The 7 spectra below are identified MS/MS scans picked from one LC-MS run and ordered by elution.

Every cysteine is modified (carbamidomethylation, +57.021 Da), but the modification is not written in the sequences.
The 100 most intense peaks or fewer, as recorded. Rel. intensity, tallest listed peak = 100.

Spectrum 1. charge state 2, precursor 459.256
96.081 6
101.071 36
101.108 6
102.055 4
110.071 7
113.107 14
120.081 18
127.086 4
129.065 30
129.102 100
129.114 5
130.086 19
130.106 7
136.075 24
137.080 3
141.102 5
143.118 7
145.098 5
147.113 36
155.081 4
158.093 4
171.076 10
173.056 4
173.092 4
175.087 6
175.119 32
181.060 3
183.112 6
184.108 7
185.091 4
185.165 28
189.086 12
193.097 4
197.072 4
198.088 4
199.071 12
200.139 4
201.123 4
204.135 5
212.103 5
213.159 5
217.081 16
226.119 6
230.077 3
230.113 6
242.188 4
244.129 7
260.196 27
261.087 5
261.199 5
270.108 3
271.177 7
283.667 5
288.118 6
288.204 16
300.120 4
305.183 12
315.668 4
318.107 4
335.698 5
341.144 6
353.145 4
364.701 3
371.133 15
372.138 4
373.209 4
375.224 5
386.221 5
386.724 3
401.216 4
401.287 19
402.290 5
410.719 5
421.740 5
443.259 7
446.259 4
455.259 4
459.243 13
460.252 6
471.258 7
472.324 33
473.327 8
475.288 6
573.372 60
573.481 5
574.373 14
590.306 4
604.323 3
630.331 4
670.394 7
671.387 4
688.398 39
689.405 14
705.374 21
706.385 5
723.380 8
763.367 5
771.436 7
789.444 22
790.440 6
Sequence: GATDTAIIR (confident)
Peak labels: 101.071 = a2, 129.065 = b2, 129.114 = immonium R, 158.093 = y1-NH3, 175.119 = y1, 212.103 = b3-H2O, 230.113 = b3, 270.108 = ATD-H2O internal, 271.177 = y2-NH3, 288.118 = ATD internal, 288.204 = y2, 335.698 = y6-H2O 2+, 386.221 = y7-H2O 2+, 386.724 = y7-H2O 2+ isotope, 401.287 = y3, 402.290 = y3 isotope, 421.740 = y8-H2O 2+, 472.324 = y4, 473.327 = y4 isotope, 573.372 = y5, 574.373 = y5 isotope, 670.394 = y6-H2O, 688.398 = y6, 689.405 = y6 isotope, 771.436 = y7-H2O, 789.444 = y7, 790.440 = y7 isotope

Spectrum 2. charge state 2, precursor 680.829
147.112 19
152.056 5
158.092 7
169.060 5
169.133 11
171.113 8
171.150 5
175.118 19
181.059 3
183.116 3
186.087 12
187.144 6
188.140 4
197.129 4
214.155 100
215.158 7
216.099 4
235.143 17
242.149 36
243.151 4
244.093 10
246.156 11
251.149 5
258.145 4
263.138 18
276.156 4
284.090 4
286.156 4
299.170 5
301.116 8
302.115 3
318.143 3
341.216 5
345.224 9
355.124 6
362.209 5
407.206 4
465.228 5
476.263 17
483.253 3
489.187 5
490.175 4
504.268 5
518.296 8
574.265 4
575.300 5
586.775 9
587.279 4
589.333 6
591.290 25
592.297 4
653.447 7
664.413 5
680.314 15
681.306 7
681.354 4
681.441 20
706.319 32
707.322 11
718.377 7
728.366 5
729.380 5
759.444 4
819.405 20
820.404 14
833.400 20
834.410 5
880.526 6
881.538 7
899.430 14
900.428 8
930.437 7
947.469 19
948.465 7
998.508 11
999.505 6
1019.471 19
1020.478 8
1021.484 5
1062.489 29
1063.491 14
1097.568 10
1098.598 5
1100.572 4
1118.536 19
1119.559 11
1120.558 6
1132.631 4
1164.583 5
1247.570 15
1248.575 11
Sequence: IGQDQLDDMVAR (confident)
Peak labels: 158.092 = y1-NH3, 171.113 = b2, 175.118 = y1, 246.156 = y2, 299.170 = b3, 301.116 = GQD internal, 345.224 = y3, 465.228 = y8-H2O 2+, 476.263 = y4, 574.265 = y5-NH3, 586.775 = y10-H2O 2+, 587.279 = y10-H2O 2+ isotope, 591.290 = y5, 592.297 = y5 isotope, 706.319 = y6, 707.322 = y6 isotope, 819.405 = y7, 820.404 = y7 isotope, 930.437 = y8-NH3, 947.469 = y8, 948.465 = y8 isotope, 1062.489 = y9, 1063.491 = y9 isotope, 1247.570 = y11, 1248.575 = y11 isotope

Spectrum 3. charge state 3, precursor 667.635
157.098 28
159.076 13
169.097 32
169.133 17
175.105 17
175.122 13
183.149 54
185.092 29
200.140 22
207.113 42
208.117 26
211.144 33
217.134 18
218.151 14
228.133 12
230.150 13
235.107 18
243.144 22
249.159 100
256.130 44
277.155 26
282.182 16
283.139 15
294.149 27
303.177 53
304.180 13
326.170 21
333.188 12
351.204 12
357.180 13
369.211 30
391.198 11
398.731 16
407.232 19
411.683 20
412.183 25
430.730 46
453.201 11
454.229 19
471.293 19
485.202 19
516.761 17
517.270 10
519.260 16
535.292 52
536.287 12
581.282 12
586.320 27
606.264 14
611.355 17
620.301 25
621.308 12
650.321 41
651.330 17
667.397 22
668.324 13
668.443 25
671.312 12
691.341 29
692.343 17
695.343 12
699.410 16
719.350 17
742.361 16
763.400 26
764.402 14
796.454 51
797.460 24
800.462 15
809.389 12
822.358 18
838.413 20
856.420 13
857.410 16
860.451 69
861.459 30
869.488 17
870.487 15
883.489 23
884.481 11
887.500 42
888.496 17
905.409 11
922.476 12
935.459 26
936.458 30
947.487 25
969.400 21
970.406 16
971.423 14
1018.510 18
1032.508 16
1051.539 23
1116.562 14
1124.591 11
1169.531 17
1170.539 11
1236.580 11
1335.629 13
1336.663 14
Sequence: FM[+15.9949]LHYNM[+15.9949]PPFATGETGR (probable)
Peak labels: 175.122 = y1, 333.188 = y3, 411.683 = b6 2+, 485.202 = b7 2+, 516.761 = y10 2+, 519.260 = y5, 581.282 = y11-H2O 2+, 620.301 = y6, 621.308 = y6 isotope, 691.341 = y7, 692.343 = y7 isotope, 822.358 = b6, 838.413 = y8, 935.459 = y9, 936.458 = y9 isotope, 969.400 = b7, 970.406 = b7 isotope, 1032.508 = y10
Likely also present: YINKPLASPASPLDGALM[+15.9949]K (3+), giving 277.155 = b2, 294.149 = y2, 391.198 = b3, 407.232 = y3, 535.292 = y5, 650.321 = y6, 763.400 = y7, 800.462 = b7, 860.451 = y8, 887.500 = b8, 947.487 = y9

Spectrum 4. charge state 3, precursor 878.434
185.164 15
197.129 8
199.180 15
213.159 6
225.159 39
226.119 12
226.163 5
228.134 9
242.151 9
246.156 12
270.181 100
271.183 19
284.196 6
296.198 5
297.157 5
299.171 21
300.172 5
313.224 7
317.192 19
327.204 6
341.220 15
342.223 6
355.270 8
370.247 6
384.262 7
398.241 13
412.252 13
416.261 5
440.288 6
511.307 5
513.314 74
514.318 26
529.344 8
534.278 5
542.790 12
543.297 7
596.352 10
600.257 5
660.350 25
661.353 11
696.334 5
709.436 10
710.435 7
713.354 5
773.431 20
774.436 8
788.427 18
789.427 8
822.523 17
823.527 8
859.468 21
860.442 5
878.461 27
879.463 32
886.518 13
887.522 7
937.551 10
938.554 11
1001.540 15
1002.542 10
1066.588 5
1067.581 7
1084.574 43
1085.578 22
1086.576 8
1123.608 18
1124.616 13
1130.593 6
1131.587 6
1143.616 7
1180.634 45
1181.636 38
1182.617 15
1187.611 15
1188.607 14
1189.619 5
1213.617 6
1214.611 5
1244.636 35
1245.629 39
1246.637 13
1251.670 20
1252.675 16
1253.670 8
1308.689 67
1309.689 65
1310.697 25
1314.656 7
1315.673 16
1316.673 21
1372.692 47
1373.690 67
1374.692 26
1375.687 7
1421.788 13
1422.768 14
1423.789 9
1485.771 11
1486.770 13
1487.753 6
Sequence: LISGEWTGTM[+15.9949]NLTEPQAGSDLAAVR (probable)
Peak labels: 199.180 = a2, 296.198 = b3-H2O, 416.261 = y4, 529.344 = y5, 534.278 = y11-NH3 2+, 542.790 = y11 2+, 543.297 = y11 2+ isotope, 788.427 = y8, 789.427 = y8 isotope, 859.468 = y9, 1084.574 = y11, 1085.578 = y11 isotope, 1086.576 = y11 2nd isotope, 1213.617 = y12, 1214.611 = y12 isotope, 1314.656 = y13
Likely also present: VAVIGAGGEDLLM[+15.9949]PVAAR (2+), giving 246.156 = y2, 270.181 = b3, 317.192 = y3, 440.288 = b5, 513.314 = y5, 660.350 = y6, 773.431 = y7, 886.518 = y8, 1001.540 = y9, 1130.593 = y10, 1187.611 = y11, 1244.636 = y12, 1315.673 = y13, 1372.692 = y14, 1485.771 = y15

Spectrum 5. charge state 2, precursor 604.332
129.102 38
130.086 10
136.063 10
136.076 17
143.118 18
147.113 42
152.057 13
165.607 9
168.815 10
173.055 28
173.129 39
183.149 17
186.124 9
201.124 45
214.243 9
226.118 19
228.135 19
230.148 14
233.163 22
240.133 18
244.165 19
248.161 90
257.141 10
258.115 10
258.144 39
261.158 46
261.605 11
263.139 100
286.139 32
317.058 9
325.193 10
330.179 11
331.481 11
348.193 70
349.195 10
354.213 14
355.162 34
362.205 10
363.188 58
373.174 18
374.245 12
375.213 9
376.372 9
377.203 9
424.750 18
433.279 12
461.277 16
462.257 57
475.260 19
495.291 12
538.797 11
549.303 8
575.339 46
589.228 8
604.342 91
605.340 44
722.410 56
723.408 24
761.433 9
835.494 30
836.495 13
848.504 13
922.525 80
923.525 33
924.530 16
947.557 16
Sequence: DGISLFLVDTK (confident)
Peak labels: 129.102 = y1-H2O, 130.086 = y1-NH3, 147.113 = y1, 173.055 = b2, 173.129 = IS-CO internal, 201.124 = IS internal, 230.148 = y2-H2O, 233.163 = LF-CO internal, 248.161 = y2, 258.144 = a3, 261.158 = LF internal, 286.139 = b3, 330.179 = SLF-H2O internal, 348.193 = SLF internal, 349.195 = SLF internal isotope, 355.162 = b4-H2O, 363.188 = y3, 373.174 = b4, 374.245 = LFL internal, 461.277 = ISLF internal, 462.257 = y4, 475.260 = FLVD internal, 575.339 = y5, 722.410 = y6, 723.408 = y6 isotope, 835.494 = y7, 836.495 = y7 isotope, 922.525 = y8, 923.525 = y8 isotope, 924.530 = y8 2nd isotope

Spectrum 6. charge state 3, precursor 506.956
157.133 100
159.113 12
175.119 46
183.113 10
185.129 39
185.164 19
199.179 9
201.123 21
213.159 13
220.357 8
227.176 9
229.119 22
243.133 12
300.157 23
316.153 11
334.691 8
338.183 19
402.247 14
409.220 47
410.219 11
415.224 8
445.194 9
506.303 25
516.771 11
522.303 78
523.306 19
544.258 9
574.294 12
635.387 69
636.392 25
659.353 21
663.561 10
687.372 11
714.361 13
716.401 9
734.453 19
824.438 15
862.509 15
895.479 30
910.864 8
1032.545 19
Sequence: VSDLELGAVLLAYR (confident)
Peak labels: 157.133 = LA-CO internal, 159.113 = a2, 175.119 = y1, 185.129 = LA internal, 185.164 = VL-CO internal, 199.179 = LL-CO internal, 201.123 = DL-CO internal, 213.159 = VL internal, 227.176 = LL internal, 229.119 = DL internal, 243.133 = LE internal, 300.157 = ELG internal, 316.153 = SDL internal, 338.183 = y2, 409.220 = y3, 415.224 = b4, 445.194 = SDLE internal, 522.303 = y4, 523.306 = y4 isotope, 544.258 = b5, 635.387 = y5, 636.392 = y5 isotope, 714.361 = b7, 734.453 = y6, 862.509 = y8

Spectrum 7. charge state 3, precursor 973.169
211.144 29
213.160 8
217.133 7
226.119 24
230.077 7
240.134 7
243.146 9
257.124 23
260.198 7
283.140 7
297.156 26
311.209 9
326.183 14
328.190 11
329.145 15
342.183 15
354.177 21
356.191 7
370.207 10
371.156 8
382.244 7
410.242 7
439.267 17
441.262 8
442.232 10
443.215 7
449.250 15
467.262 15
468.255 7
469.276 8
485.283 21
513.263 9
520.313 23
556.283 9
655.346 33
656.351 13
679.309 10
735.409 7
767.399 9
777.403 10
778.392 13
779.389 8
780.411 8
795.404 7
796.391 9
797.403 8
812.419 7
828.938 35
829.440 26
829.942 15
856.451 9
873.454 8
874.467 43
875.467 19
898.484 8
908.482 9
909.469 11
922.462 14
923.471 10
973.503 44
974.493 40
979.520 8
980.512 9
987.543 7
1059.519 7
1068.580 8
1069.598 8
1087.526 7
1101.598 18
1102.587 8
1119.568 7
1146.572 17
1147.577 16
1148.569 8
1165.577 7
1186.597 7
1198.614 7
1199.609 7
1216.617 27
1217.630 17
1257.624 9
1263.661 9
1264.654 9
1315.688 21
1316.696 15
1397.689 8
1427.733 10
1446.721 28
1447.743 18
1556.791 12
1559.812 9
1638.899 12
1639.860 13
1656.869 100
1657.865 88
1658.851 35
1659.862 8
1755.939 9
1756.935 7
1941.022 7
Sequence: EKAELDVLVAYMPAQLSDAEVAAEVQK (probable)
Peak labels: 240.134 = b2-H2O, 767.399 = b7-H2O, 778.392 = y15 2+, 856.451 = y8-NH3, 873.454 = y8, 898.484 = b8, 979.520 = b9-H2O, 980.512 = b9-NH3, 1059.519 = y10, 1068.580 = b10, 1087.526 = b20 2+, 1146.572 = y11, 1147.577 = y11 isotope, 1165.577 = y22-NH3 2+, 1199.609 = b23-NH3 2+

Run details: Sample origin: Cupriavidus metallidurans CH34. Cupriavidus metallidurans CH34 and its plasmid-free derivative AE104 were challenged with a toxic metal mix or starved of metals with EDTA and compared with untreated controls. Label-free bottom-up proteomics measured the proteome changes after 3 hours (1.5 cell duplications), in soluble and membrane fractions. Digestion enzyme: trypsin. Instrument: Orbitrap Exploris 480, HCD.